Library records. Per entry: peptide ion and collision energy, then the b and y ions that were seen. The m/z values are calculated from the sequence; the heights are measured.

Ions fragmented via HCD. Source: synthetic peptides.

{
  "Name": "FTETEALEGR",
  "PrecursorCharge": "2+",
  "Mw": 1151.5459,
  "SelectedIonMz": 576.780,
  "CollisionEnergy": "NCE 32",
  "peaks": [[1005.485,29,"y9"],[904.437,100,"y8"],[792.377,1,"b7"],[775.394,92,"y7"],[679.293,1,"b6"],[674.347,49,"y6"],[608.256,1,"b5"],[545.304,80,"y5"],[503.246,2,"y9(2+)"],[479.214,4,"b4"],[474.267,42,"y4"],[452.722,1,"y8(2+)"],[388.201,3,"y7(2+)"],[378.166,7,"b3"],[361.183,41,"y3"],[337.677,1,"y6(2+)"],[273.156,1,"y5(2+)"],[249.123,66,"b2"],[232.140,58,"y2"],[175.119,9,"y1"]]
}

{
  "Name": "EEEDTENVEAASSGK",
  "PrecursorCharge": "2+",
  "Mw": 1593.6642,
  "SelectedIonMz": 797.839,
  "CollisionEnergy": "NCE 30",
  "peaks": [[1336.586,28,"y13"],[1207.544,36,"y12"],[1146.443,1,"b10"],[1092.517,36,"y11"],[991.469,48,"y10"],[946.364,6,"b8"],[862.427,74,"y9"],[847.295,4,"b7"],[748.384,43,"y8"],[733.252,4,"b6"],[668.797,2,"y13(2+)"],[649.315,100,"y7"],[604.210,8,"b5"],[520.273,62,"y6"],[503.162,6,"b4"],[449.235,47,"y5"],[388.135,9,"b3"],[378.198,65,"y4"],[291.166,33,"y3"],[259.092,39,"b2"],[204.134,16,"y2"],[147.113,5,"y1"]]
}

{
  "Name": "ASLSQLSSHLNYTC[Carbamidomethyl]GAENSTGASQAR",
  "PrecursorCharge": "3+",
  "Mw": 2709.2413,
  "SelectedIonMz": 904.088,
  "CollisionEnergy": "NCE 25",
  "peaks": [[1690.785,6,"b16"],[1562.727,9,"b14"],[1409.607,9,"y14"],[1402.696,24,"b13"],[1308.560,37,"y13"],[1301.648,52,"b12"],[1220.051,29,"y23(2+)"],[1176.535,6,"y22(2+)"],[1148.529,58,"y12"],[1138.585,37,"b11"],[1112.506,42,"y21(2+)"],[1091.508,23,"y11"],[1055.964,38,"y20(2+)"],[1024.542,24,"b10"],[1020.470,70,"y10"],[1010.955,37,"b19(2+)"],[967.439,22,"b18(2+)"],[910.418,27,"b17(2+)"],[891.428,100,"y9"],[845.896,30,"b16(2+)"],[810.378,22,"b15(2+)"],[786.839,6,"y15(2+)"],[777.385,64,"y8"],[705.307,33,"y14(2+)"],[701.852,18,"b13(2+)"],[690.353,66,"y7"],[654.784,39,"y13(2+)"],[651.328,27,"b12(2+)"],[600.335,8,"b6"],[589.305,62,"y6"],[569.796,22,"b11(2+)"],[532.284,10,"y5"],[487.251,6,"b5"],[461.247,29,"y4"],[374.215,7,"y3"],[246.156,6,"y2"],[175.119,10,"y1"]]
}

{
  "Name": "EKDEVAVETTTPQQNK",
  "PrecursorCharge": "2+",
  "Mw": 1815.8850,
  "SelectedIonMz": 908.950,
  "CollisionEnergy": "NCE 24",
  "peaks": [[1315.685,5,"y12"],[1216.617,39,"y11"],[1203.574,18,"b11"],[1145.580,19,"y10"],[1102.526,4,"b10"],[1046.511,42,"y9"],[1001.479,5,"b9"],[917.469,26,"y8"],[900.431,100,"b8"],[816.421,10,"y7"],[771.388,27,"b7"],[715.373,12,"y6"],[672.320,10,"b6"],[614.326,41,"y5"],[602.291,2,"b11(2+)"],[601.283,16,"b5"],[502.214,5,"b4"],[373.172,3,"b3"],[261.156,4,"y2"]]
}

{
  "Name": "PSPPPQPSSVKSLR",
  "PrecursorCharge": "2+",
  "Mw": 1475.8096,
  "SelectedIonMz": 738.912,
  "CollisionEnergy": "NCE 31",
  "peaks": [[1292.732,1,"y12"],[1195.679,7,"y11"],[1098.627,9,"y10"],[1001.574,1,"y9"],[873.515,8,"y8"],[690.386,4,"y13(2+)"],[646.870,100,"y12(2+)"],[604.309,1,"b6"],[598.343,29,"y11(2+)"],[549.817,8,"y10(2+)"],[501.291,1,"y9(2+)"],[437.261,1,"y8(2+)"],[379.198,1,"b4"],[282.145,1,"b3"],[185.092,2,"b2"],[175.119,1,"y1"]]
}

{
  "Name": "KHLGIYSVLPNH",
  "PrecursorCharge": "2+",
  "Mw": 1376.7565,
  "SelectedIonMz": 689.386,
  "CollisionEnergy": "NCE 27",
  "peaks": [[1222.694,13,"b11"],[1112.610,26,"y10"],[1108.651,3,"b10"],[1011.599,65,"b9"],[999.526,24,"y9"],[942.504,3,"y8"],[898.515,14,"b8"],[829.420,16,"y7"],[799.446,5,"b7"],[712.414,8,"b6"],[625.338,100,"y11(2+)"],[611.851,3,"b11(2+)"],[579.325,3,"y5"],[549.351,18,"b5"],[480.257,16,"y4"],[436.267,6,"b4"],[379.245,18,"b3"],[367.172,100,"y3"],[270.120,7,"y2"],[266.161,23,"b2"],[156.077,64,"y1"]]
}

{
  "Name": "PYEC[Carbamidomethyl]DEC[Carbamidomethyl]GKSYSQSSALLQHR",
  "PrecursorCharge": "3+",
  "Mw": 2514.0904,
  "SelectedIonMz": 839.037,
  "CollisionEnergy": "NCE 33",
  "peaks": [[1561.808,7,"y14"],[1376.692,48,"y12"],[1289.660,25,"y11"],[1209.526,24,"y20(2+)"],[1139.413,7,"b9"],[1127.994,45,"y19(2+)"],[1126.596,75,"y10"],[1063.473,29,"y18(2+)"],[1039.564,36,"y9"],[1011.318,6,"b8"],[983.458,9,"y17(2+)"],[954.297,9,"b7"],[911.506,100,"y8"],[861.423,21,"y15(2+)"],[824.474,63,"y7"],[794.266,16,"b6"],[781.408,11,"y14(2+)"],[752.897,6,"y13(2+)"],[737.442,46,"y6"],[695.258,6,"b11(2+)"],[688.849,9,"y12(2+)"],[666.405,46,"y5"],[665.224,27,"b5"],[613.726,14,"b10(2+)"],[563.802,6,"y10(2+)"],[553.320,57,"y4"],[550.197,24,"b4"],[440.236,50,"y3"],[412.741,6,"y7(2+)"],[390.166,48,"b3"],[333.706,4,"y5(2+)"],[312.178,35,"y2"],[261.123,84,"b2"],[175.119,49,"y1"]]
}

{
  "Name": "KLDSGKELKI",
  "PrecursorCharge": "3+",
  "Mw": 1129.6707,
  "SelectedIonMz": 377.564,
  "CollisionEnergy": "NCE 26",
  "peaks": [[889.499,38,"y8"],[871.488,27,"b8"],[774.472,18,"y7"],[758.404,17,"b7"],[630.419,15,"y5"],[629.362,14,"b6"],[501.795,65,"y9(2+)"],[500.295,74,"b9(2+)"],[445.253,41,"y8(2+)"],[436.248,24,"b8(2+)"],[387.740,52,"y7(2+)"],[373.281,21,"y3"],[357.213,28,"b3"],[315.713,25,"y5(2+)"],[260.197,38,"y2"],[242.186,22,"b2"],[132.102,100,"y1"]]
}

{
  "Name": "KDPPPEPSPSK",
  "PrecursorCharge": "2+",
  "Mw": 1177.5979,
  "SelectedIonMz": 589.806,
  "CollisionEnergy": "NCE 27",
  "peaks": [[1050.510,9,"y10"],[1032.500,1,"b10"],[935.483,65,"y9"],[848.415,2,"b8"],[838.430,10,"y8"],[741.378,5,"y7"],[664.330,5,"b6"],[644.325,1,"y6"],[525.759,6,"y10(2+)"],[516.753,1,"b10(2+)"],[515.282,7,"y5"],[468.245,100,"y9(2+)"],[438.235,1,"b4"],[419.719,7,"y8(2+)"],[371.193,1,"y7(2+)"],[341.182,4,"b3"],[331.198,3,"y3"],[244.129,32,"b2"],[147.113,1,"y1"]]
}